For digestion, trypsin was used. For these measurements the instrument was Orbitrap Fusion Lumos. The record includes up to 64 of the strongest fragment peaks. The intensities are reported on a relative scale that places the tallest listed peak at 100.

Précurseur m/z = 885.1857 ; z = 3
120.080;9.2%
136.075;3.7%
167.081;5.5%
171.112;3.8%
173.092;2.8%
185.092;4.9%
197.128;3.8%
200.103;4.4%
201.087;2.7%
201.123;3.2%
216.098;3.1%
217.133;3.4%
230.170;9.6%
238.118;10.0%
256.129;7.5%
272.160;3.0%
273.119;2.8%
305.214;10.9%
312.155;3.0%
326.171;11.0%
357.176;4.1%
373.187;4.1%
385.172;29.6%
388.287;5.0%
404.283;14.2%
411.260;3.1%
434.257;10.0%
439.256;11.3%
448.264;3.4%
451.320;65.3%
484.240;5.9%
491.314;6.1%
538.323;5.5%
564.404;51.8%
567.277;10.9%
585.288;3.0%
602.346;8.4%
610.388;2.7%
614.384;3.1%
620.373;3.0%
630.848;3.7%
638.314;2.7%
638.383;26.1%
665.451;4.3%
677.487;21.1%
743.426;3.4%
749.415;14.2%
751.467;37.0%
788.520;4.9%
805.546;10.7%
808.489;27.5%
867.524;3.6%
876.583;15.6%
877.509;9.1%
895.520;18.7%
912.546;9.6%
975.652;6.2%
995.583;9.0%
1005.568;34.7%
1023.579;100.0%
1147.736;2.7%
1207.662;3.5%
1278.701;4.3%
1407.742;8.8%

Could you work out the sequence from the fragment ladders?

Precursor at m/z 885.1857 and 3+, hence neutral mass 2652.535 Da.

With water plus a proton (19.018) as the starting point, the y ladder from the C-terminus reads:
y1 451.320: +432.302 = K(+304.21)
y2 564.404: +113.084 = L/I
y3 677.487: +113.083 = L/I
y4 805.546: +128.059 = Q
y5 876.583: +71.037 = A
y6 975.652: +99.069 = V
y8 1147.736: +172.084 = a gap that fits A + T (order open)
Last y ion to MH+: 1505.81 = residues left unassigned

The b ladder begins at 1.007 (a proton) and is read from the N-terminus:
b1 404.283: +403.276 = V with the terminal +304.21
b2 491.314: +87.031 = S
b3 638.383: +147.069 = F
b4 751.467: +113.084 = L/I
b5 808.489: +57.022 = G
b6 895.520: +87.031 = S
b7 1023.579: +128.059 = Q
b9 1207.662: +184.083 = a gap that fits P + S (order open)
b10 1278.701: +71.039 = A
b11 1407.742: +129.041 = E

From b 1407.742, y 1147.736 and the neutral mass: 99.07 = V

Partial sequence: [TMTpro]-VSFLGSQ(184.083 Da)AEV(172.084 Da)VAQLLK[TMTpro]. L is written for L/I.

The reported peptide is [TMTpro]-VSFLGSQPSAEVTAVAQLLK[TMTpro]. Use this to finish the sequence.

PS accounts for the 184.083 gap (calc. 184.085).
TA accounts for the 172.084 gap (calc. 172.085).
Calculated mass 2652.535 Da; observed 2652.535 Da.

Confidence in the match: secure
What each peak is: imm. F (120.08) | internal PS-18 (167.08) | internal LG (171.11) | internal TA (173.09) | internal PS (185.09) | internal AQ (200.10) | internal AE (201.09) | internal VT (201.12) | internal SQ (216.10) | internal PSA-18 (238.12) | internal PSA (256.13) | internal VTA (272.16) | internal GSQ (273.12) | intact tag (305.21) | internal PSAE (385.17) | b1 (404.28) | y1 (451.32) | internal PSAEV (484.24) | b2 (491.31) | y2 (564.40) | internal PSAEVT (585.29) | a3 (610.39) | b3-18 (620.37) | b3 (638.38) | y3 (677.49) | b4 (751.47) | y4-17 (788.52) | y4 (805.55) | b5 (808.49) | a6 (867.52) | y5 (876.58) | b6-18 (877.51) | b6 (895.52) | y6 (975.65) | a7 (995.58) | b7-18 (1005.57) | b7 (1023.58) | y8 (1147.74) | b9 (1207.66) | b10 (1278.70) | b11 (1407.74)